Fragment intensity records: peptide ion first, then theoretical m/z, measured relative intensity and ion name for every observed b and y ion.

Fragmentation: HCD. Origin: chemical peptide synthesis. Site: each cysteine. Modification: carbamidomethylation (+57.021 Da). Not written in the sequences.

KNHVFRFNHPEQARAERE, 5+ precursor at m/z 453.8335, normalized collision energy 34
148.060:50 "y1"
243.145:20 "b2"
304.162:60 "y2"
362.516:959 "y9(3+)"
366.193:60 "y6(2+)"
380.204:30 "b3"
394.209:20 "b9(3+)"
408.202:20 "y10(3+)"
426.560:10 "b10(3+)"
430.223:450 "y7(2+)"
433.204:30 "y3"
494.744:739 "y8(2+)"
495.239:370 "y12(3+)"
504.241:90 "y4"
512.260:10 "b12(3+)"
522.280:130 "b8(2+)"
543.270:999 "y9(2+)"
547.273:20 "y13(3+)"
590.810:80 "b9(2+)"
596.296:260 "y14(3+)"
611.800:30 "y10(2+)"
629.319:320 "y15(3+)"
675.005:20 "y16(3+)"
742.355:30 "y12(2+)"
1043.553:10 "b8"

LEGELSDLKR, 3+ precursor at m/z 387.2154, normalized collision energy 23
175.119:30 "y1"
208.653:60 "y3(2+)"
243.134:150 "b2"
300.155:30 "b3"
303.214:20 "y2"
309.682:30 "y5(2+)"
366.224:140 "y6(2+)"
416.298:40 "y3"
429.198:10 "b4"
430.745:30 "y7(2+)"
459.256:999 "y8(2+)"
523.777:480 "y9(2+)"
531.325:50 "y4"
618.357:180 "y5"
731.441:100 "y6"

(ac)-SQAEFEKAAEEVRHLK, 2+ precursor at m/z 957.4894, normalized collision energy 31
147.113:20 "y1"
258.108:280 "b2"
260.197:50 "y2"
329.146:999 "b3"
397.256:160 "y3"
458.188:819 "b4"
526.796:20 "y9(2+)"
553.357:180 "y4"
590.844:160 "y10(2+)"
605.257:200 "b5"
652.425:270 "y5"
655.365:60 "y11(2+)"
728.899:260 "y12(2+)"
734.299:60 "b6"
759.365:60 "b13(2+)"
781.468:200 "y6"
793.420:120 "y13(2+)"
827.895:160 "b14(2+)"
828.939:140 "y14(2+)"
884.437:420 "b15(2+)"
892.968:70 "y15(2+)"
910.510:210 "y7"
933.431:200 "b8"
981.548:470 "y8"
1004.468:60 "b9"
1052.585:699 "y9"
1133.511:30 "b10"
1180.680:330 "y10"
1262.554:30 "b11"
1309.722:220 "y11"
1361.622:10 "b12"
1456.791:190 "y12"
1517.723:40 "b13"
1585.833:90 "y13"
1654.782:10 "b14"
1656.870:50 "y14"

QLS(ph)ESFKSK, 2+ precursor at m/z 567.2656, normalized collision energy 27
147.113:500 "y1"
234.145:999 "y2"
242.150:360 "b2"
362.240:380 "y3"
363.195:50 "y6(2+)"
409.148:70 "b3"
446.694:180 "y7(2+)"
494.213:70 "b8(2+)"
503.236:60 "y8(2+)"
596.340:799 "y5"
725.383:390 "y6"
892.381:699 "y7"
987.418:80 "b8"
1005.465:60 "y8"

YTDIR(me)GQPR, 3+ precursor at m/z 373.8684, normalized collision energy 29
175.119:20 "y1"
265.118:10 "b2"
272.172:30 "y2"
314.188:30 "y5(2+)"
370.730:999 "y6(2+)"
400.230:10 "y3"
428.243:310 "y7(2+)"
457.252:80 "y4"
478.767:519 "y8(2+)"

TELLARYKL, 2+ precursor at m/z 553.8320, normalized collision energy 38
132.102:160 "y1"
231.098:999 "b2"
260.197:60 "y2"
344.182:140 "b3"
579.361:70 "y4"
650.398:579 "y5"
684.404:60 "b6"
763.482:799 "y6"
876.567:909 "y7"
1005.609:100 "y8"